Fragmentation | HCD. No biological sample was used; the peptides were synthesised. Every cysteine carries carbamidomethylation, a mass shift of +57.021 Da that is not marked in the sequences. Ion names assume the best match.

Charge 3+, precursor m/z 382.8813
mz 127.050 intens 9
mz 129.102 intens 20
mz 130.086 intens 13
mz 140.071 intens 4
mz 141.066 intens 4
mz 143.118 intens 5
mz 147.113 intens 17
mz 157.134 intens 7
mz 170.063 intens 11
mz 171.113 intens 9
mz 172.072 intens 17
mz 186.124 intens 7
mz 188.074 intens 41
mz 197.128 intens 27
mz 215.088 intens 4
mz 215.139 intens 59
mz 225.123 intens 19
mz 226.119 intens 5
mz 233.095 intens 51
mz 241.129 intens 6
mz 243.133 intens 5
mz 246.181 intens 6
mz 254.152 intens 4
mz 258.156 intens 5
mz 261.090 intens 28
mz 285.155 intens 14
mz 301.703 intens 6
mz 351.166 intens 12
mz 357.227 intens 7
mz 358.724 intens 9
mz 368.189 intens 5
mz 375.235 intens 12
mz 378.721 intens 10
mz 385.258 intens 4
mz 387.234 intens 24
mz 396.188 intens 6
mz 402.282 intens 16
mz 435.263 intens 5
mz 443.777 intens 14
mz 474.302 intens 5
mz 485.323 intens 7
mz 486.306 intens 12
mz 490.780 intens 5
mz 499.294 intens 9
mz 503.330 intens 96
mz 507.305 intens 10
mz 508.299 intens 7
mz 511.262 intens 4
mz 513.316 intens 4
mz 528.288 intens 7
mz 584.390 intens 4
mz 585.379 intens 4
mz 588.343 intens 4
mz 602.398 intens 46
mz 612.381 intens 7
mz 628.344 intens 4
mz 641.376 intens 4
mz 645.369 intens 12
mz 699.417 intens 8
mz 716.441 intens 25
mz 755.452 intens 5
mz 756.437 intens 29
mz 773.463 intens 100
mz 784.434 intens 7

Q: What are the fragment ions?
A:
- 129.102: y1-H2O
- 130.086: y1-NH3
- 143.118: int. LG-CO
- 147.113: y1
- 171.113: int. LG
- 172.072: int. GN
- 215.139: int. EL-CO
- 225.123: int. EL-H2O
- 233.095: a2
- 243.133: int. EL
- 246.181: y2
- 258.156: int. TR
- 261.090: b2
- 285.155: int. LGN
- 301.703: y5^2
- 357.227: int. VTR
- 358.724: y6^2
- 378.721: y7-NH3^2
- 385.258: y3-NH3
- 387.234: y7^2
- 402.282: y3
- 435.263: y8-NH3^2
- 443.777: y8^2
- 485.323: y4-H2O
- 486.306: y4-NH3
- 499.294: y9-H2O^2
- 503.330: y4
- 508.299: y9^2
- 584.390: y5-H2O
- 602.398: y5
- 699.417: y6-NH3
- 716.441: y6
- 755.452: y7-H2O
- 756.437: y7-NH3
- 773.463: y7

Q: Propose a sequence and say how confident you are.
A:
1. MELGNVTRVK - confident, 99%

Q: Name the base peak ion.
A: What appears at m/z 773.463 is y7, namely the last 7 residues (GNVTRVK), charge 1+.